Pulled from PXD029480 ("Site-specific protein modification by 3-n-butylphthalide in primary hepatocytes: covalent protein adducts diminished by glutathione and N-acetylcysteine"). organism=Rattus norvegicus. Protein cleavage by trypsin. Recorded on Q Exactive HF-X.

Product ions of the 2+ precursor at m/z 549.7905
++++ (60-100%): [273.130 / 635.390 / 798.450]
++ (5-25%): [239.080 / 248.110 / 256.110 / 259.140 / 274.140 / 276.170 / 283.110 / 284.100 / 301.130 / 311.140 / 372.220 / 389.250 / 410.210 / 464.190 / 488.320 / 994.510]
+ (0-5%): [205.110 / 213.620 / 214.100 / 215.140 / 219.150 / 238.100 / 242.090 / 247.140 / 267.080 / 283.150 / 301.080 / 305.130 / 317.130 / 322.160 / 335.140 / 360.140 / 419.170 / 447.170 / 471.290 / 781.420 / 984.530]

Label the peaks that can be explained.
y2 +TR (276.170), y3 +L (389.250), y4 +V (488.320), y5 +F (635.390), y6 +Y (798.450), y7 +W (984.530), b2 +NW (301.130), b3 +Y (464.190), y2-17 (259.140), y3-17 (372.220), y4-17 (471.290), y6-17 (781.420), b2-17 (284.100), b3-17 (447.170), a2 (273.130), internal LT (215.140), internal YF (311.140), internal YFV (410.210)

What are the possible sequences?
1. NWYFVLTR	very strong

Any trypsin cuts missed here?
None.

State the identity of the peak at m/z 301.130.
m/z 301.130 represents b2, namely the first 2 residues (NW), charge 1+.

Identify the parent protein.
Medium-chain specific acyl-CoA dehydrogenase, mitochondrial (Acadm, P08503), residues 199 to 206.